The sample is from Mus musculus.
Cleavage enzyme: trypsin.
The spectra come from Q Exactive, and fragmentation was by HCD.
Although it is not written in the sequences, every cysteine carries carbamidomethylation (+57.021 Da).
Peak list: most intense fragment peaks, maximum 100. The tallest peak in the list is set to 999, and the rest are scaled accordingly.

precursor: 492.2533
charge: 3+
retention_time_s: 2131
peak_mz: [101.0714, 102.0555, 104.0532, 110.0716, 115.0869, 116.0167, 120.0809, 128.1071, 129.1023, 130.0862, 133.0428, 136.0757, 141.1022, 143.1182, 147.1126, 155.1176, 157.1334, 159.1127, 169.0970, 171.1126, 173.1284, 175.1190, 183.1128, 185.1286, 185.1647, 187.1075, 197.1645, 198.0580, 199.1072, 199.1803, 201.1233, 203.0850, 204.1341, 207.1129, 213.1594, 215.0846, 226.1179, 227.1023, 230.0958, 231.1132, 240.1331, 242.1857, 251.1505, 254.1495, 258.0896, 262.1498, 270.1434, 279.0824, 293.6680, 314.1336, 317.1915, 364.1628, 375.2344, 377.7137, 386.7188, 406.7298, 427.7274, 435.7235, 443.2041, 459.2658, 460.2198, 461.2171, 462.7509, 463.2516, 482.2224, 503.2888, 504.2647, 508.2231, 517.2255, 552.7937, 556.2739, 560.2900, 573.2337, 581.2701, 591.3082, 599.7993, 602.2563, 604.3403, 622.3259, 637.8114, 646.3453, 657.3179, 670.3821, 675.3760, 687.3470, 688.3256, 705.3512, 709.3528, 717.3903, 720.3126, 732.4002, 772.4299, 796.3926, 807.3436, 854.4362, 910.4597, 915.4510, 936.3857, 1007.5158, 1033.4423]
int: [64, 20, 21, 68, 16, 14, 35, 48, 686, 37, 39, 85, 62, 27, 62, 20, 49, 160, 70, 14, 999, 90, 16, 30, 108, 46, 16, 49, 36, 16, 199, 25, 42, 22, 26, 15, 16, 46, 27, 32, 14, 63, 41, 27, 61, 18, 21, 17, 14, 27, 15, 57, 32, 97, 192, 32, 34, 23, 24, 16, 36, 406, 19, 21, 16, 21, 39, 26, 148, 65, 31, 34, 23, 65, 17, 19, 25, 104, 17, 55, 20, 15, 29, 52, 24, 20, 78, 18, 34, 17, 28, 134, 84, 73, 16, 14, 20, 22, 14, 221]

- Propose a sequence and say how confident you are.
  TVIKPESCVPCGK, 99%

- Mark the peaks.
  147.1126: y1, 204.1341: y2, 364.1628: y3, 461.2171: y4, 231.1132: y4++, 560.2900: y5, 720.3126: y6, 807.3436: y7, 936.3857: y8, 1033.4423: y9, 517.2255: y9++, 581.2701: y10++, 637.8114: y11++, 687.3470: y12++, 201.1233: b2, 915.4510: b8, 129.1023: y1-H2O, 130.0862: y1-NH3, 187.1075: y2-NH3, 443.2041: y4-H2O, 508.2231: y9-H2O++, 183.1128: b2-H2O, 173.1284: a2, 185.1647: internal VI-CO, 199.1072: internal PE-CO, 213.1594: internal VI, 227.1023: internal PE, 230.0958: internal PC-CO, 242.1857: internal IK, 258.0896: internal PC, 314.1336: internal PES, 573.2337: internal PESCV, 102.0555: imm E, 133.0428: imm C(cam)

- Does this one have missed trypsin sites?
  No site was missed.

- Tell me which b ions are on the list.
  b2 and b8.